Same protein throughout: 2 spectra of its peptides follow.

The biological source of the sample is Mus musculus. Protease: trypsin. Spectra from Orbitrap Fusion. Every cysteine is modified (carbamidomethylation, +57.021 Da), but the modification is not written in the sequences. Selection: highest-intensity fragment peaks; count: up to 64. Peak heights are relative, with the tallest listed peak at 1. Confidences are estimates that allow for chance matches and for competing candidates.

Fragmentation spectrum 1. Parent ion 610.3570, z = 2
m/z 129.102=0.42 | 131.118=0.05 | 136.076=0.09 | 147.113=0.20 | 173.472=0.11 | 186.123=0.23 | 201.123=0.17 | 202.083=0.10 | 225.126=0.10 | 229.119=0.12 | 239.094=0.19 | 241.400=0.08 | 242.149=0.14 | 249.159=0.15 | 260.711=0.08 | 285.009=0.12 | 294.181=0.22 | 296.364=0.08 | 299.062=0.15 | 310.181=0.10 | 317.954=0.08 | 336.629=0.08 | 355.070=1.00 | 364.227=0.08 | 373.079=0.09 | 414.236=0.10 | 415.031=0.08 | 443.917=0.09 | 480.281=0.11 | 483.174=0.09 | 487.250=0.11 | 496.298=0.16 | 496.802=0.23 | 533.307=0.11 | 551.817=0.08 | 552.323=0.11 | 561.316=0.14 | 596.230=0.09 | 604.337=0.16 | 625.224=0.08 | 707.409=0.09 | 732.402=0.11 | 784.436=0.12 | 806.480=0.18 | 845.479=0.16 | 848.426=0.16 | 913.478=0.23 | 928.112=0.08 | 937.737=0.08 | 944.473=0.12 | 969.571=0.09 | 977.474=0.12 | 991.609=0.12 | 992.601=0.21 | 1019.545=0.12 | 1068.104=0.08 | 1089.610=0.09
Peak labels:
m/z 147.113: y1 +K
m/z 294.181: y2 +F
m/z 480.281: y4 +SV
m/z 707.409: y6 +QV
m/z 806.480: y7 +V
m/z 496.298: y9(2+) +GK
m/z 229.119: b2 +VE
m/z 414.236: b4 +GK
m/z 129.102: y1-18
m/z 551.817: y10-18(2+)
m/z 201.123: a2
m/z 552.323: y10-18(2+) M+1
Candidates:
1) VEGKVQVSVFK: high, 99%

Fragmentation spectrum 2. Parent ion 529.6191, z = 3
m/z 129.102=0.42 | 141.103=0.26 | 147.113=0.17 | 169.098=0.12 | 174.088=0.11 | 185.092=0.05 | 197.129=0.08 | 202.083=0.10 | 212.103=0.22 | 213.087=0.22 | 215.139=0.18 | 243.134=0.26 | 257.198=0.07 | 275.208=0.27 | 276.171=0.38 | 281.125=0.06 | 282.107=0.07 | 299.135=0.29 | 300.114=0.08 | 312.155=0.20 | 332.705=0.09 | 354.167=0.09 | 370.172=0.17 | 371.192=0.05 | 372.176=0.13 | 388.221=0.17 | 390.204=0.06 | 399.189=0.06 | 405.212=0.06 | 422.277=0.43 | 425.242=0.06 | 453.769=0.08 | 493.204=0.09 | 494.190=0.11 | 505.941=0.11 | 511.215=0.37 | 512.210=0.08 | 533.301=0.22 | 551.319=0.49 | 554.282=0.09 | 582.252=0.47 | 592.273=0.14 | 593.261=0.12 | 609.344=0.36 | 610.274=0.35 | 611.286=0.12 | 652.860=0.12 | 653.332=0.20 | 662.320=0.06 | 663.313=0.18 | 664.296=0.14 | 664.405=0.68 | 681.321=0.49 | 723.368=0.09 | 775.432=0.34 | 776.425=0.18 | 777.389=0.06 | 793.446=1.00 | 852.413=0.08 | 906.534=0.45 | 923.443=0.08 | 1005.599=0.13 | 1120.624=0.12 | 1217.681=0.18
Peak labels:
m/z 147.113: y1 +K
m/z 275.208: y2 +K
m/z 422.277: y3 +F
m/z 551.319: y4 +E
m/z 664.405: y5 +I
m/z 332.705: y5(2+)
m/z 793.446: y6 +E
m/z 906.534: y7 +L
m/z 453.769: y7(2+)
m/z 1005.599: y8 +V
m/z 1120.624: y9 +D
m/z 1217.681: y10 +P
m/z 609.344: y10(2+)
m/z 652.860: y11(2+) +S
m/z 505.941: y13(3+) +PN
m/z 169.098: b2 +AP
m/z 370.172: b4 +NS
m/z 582.252: b6 +PD
m/z 681.321: b7 +V
m/z 923.443: b9 +LE
m/z 129.102: y1-18
m/z 257.198: y2-18
m/z 775.432: y6-18
m/z 776.425: y6-17
m/z 388.221: y6-18(2+)
m/z 663.313: b7-18
m/z 664.296: b7-17
m/z 141.103: a2
m/z 174.088: internal NS-28
m/z 185.092: internal SP
m/z 202.083: internal NS
m/z 212.103: internal PN
m/z 213.087: internal PD
m/z 215.139: internal LE-28
m/z 243.134: internal LE
m/z 276.171: internal FK
m/z 281.125: internal PNS-18
m/z 299.135: internal PNS
m/z 312.155: internal PDV
m/z 354.167: internal EIE-18
m/z 372.176: internal EIE
m/z 390.204: internal IEF
m/z 399.189: internal SPDV
m/z 405.212: internal EFK
m/z 425.242: internal PDVL
m/z 511.215: internal PNSPD
m/z 554.282: internal PDVLE
Candidates:
1) APNSPDVLEIEFKK: high, 99%

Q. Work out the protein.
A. Argininosuccinate synthase (Ass1, P16460).

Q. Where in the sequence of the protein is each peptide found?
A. APNSPDVLEIEFKK (216-229), VEGKVQVSVFK (345-355).

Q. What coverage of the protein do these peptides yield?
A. Covered residues: 25/412 (6%).